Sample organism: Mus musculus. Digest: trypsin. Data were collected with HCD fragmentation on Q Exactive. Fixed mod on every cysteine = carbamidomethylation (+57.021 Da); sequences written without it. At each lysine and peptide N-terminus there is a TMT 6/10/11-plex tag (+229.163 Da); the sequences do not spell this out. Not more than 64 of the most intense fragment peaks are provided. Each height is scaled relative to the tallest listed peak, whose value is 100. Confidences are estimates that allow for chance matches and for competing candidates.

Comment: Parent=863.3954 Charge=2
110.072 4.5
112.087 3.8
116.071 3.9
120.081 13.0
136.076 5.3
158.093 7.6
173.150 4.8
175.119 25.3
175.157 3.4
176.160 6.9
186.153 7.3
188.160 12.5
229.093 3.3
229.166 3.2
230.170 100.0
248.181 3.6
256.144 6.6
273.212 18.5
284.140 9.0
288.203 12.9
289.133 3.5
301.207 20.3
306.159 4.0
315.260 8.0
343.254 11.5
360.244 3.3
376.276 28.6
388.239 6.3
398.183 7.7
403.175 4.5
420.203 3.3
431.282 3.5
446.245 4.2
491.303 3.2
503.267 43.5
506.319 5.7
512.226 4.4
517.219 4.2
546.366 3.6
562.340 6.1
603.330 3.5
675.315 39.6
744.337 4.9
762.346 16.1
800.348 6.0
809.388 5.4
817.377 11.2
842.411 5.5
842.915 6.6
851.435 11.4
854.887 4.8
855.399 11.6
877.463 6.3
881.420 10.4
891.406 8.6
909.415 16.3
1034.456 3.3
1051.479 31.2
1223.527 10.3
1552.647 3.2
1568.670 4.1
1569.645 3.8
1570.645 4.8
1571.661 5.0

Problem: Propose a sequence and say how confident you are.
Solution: ASN(+0.98)GDSFPWNNMR
Match confidence: firm

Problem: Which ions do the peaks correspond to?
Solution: 112.087 -> imm. R-NH3, 120.081 -> imm. F, 158.093 -> y1-NH3, 175.119 -> y1, 229.093 -> internal-NN, 230.170 -> whole tag, 256.144 -> internal-PW-CO, 273.212 -> a1, 284.140 -> internal-PW, 289.133 -> y2-NH3, 301.207 -> b1, 306.159 -> y2, 360.244 -> a2, 388.239 -> b2, 398.183 -> internal-PWN, 403.175 -> y3-NH3, 420.203 -> y3, 503.267 -> b3, 512.226 -> internal-PWNN, 517.219 -> y4-NH3, 675.315 -> b5, 744.337 -> b6-H2O, 762.346 -> b6, 800.348 -> y6-NH3, 817.377 -> y6, 854.887 -> precursor-NH3 2+, 881.420 -> a7, 891.406 -> b7-H2O, 909.415 -> b7, 1034.456 -> y8-NH3, 1051.479 -> y8, 1223.527 -> y10

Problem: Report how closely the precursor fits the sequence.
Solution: Error -1.0 ppm vs. calculated m/z 863.3963.

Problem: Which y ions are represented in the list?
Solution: y1, y2, y3, y6, y8 and y10.

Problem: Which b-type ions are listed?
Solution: b1, b2, b3, b5, b6 and b7.